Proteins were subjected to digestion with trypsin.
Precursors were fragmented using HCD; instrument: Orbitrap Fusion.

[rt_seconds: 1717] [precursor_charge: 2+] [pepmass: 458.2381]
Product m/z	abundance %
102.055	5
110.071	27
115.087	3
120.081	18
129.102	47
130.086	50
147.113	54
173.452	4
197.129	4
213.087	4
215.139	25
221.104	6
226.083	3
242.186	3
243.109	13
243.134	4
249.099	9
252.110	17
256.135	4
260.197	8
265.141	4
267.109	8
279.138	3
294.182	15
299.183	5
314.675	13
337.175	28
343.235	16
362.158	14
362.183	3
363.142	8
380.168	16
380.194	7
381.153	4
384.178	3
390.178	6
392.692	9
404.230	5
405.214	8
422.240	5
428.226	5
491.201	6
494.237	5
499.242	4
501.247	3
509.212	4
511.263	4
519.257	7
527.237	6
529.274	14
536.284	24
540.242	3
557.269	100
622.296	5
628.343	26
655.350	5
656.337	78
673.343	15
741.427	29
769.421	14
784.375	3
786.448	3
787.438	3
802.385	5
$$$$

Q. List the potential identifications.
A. LEHNQFK (0.99)

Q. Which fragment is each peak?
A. E immonium at 102.055, H immonium at 110.071, F immonium at 120.081, y1-H2O at 129.102, y1-NH3 at 130.086, y1 at 147.113, a2 at 215.139, b2 at 243.134, y2 at 294.182, y5^2+ at 337.175, b3-H2O at 362.183, EHN-H2O internal at 363.142, HNQ internal at 380.168, b3 at 380.194, EHN internal at 381.153, NQF internal at 390.178, y6-H2O^2+ at 392.692, y3-H2O at 404.230, y3-NH3 at 405.214, y3 at 422.240, b4 at 494.237, EHNQ internal at 509.212, y4-NH3 at 519.257, HNQF internal at 527.237, y4 at 536.284, b5 at 622.296, y5 at 673.343, y6-H2O at 784.375, y6 at 802.385
Probable second peptide in the scan: AAREEVIK (2+), giving y2 at 260.197, b3 at 299.183, b4 at 428.226, b5 at 557.269, b6 at 656.337, b7 at 769.421